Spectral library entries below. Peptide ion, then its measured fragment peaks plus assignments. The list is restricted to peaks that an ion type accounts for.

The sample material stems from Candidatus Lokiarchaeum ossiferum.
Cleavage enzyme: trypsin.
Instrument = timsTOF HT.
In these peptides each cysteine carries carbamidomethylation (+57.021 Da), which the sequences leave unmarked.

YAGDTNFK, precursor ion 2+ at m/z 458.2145
- 207.109 (64) [a2]
- 491.269 (63) [y4-H2O]
- 509.271 (247) [y4]
- 624.299 (152) [y5]
- 663.305 (58) [y6-H2O]
- 681.320 (1000) [y6]
- 735.330 (81) [y7-NH3]
- 752.364 (638) [y7]
Reliability: secure

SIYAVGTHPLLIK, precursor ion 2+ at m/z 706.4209
- 334.173 (125) [internal YAV]
- 346.171 (67) [b3-H2O]
- 364.184 (408) [b3]
- 373.286 (67) [y3]
- 435.221 (459) [b4]
- 437.312 (51) [internal PLLI]
- 439.775 (72) [y8^2]
- 489.309 (123) [y9^2]
- 516.279 (80) [b5-H2O]
- 520.292 (77) [b10^2]
- 524.823 (84) [y10^2]
- 534.302 (61) [b5]
- 583.417 (325) [y5]
- 591.313 (76) [b6]
- 597.364 (67) [y11-H2O^2]
- 606.362 (470) [y11^2]
- 606.862 (548) [y11^2 isotope]
- 674.354 (123) [b7-H2O]
- 720.480 (383) [y6]
- 811.404 (54) [b8-H2O]
- 821.520 (342) [y7]
- 829.420 (54) [b8]
- 878.546 (1000) [y8]
- 959.606 (82) [y9-H2O]
- 977.623 (355) [y9]
- 1048.650 (451) [y10]
- 1152.631 (77) [b11]
- 1211.719 (456) [y11]
Reliability: secure

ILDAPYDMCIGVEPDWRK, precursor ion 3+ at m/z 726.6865
- 300.153 (54) [internal LDA]
- 342.187 (87) [y5-H2O^2]
- 342.204 (250) [b3]
- 385.246 (54) [a4]
- 413.235 (93) [b4]
- 489.293 (75) [y3]
- 695.834 (54) [y11^2]
- 701.370 (304) [y5]
- 830.412 (106) [y6]
- 883.408 (658) [y14^2]
- 919.425 (280) [b8]
- 929.482 (53) [y7]
- 967.926 (74) [y16-NH3^2]
- 976.438 (1000) [y16^2]
- 986.504 (428) [y8]
- 1032.980 (105) [y17^2]
Reliability: secure